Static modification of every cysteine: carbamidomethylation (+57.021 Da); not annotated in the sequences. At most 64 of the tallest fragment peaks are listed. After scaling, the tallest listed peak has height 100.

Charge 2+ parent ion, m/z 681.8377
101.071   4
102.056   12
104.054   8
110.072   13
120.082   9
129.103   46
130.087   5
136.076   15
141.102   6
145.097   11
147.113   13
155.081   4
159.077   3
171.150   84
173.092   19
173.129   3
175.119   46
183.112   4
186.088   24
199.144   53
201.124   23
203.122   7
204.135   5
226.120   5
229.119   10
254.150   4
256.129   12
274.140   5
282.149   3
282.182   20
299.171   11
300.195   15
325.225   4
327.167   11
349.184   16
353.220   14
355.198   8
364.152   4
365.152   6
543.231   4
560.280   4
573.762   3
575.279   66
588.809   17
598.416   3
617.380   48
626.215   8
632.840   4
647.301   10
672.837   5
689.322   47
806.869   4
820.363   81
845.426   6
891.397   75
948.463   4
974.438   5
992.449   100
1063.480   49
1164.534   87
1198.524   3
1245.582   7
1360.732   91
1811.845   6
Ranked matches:
1. VVTATAMNPESSR (prob. 0.99)
Calculated monoisotopic mass: 1361.6609 Da
Error: -0.0 ppm
Backbone bonds with an ion: 9 of 12
Organism: Trypanosoma brucei
Observed mass: 1361.661 Da
Residues the ladder does not order: P9-E10
Fragment matches: {"y1": 175.119, "y3": 349.184, "y5": 575.279, "y6": 689.322, "y7": 820.363, "y8": 891.397, "y9": 992.449, "y10": 1063.480, "y11": 1164.534, "b2": 199.144, "b3": 300.195, "y9-H2O": 974.438, "y11-H2O²⁺": 573.762, "y12-H2O": 1245.582, "b3-H2O": 282.182, "b4-H2O": 353.220, "a2": 171.150, "precursor-H2O²⁺": 672.837, "TA-CO internal": 145.097, "TA-H2O internal": 155.081, "TA internal": 173.092, "VT-CO internal": 173.129, "VT-H2O internal": 183.112, "VT internal": 201.124, "TAT-H2O internal": 256.129, "TAT internal": 274.140, "immonium E": 102.056, "immonium M": 104.054}

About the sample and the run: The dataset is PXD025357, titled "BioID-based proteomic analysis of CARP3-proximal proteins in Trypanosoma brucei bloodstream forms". Organism(s): Trypanosoma brucei. Experimental condition: material: cells; time: bloodstream form. Digestion was done with trypsin. The mass spectrometer was Q Exactive. Multiply charged fragments may be listed at their singly charged m/z, since the data were charge-deconvoluted.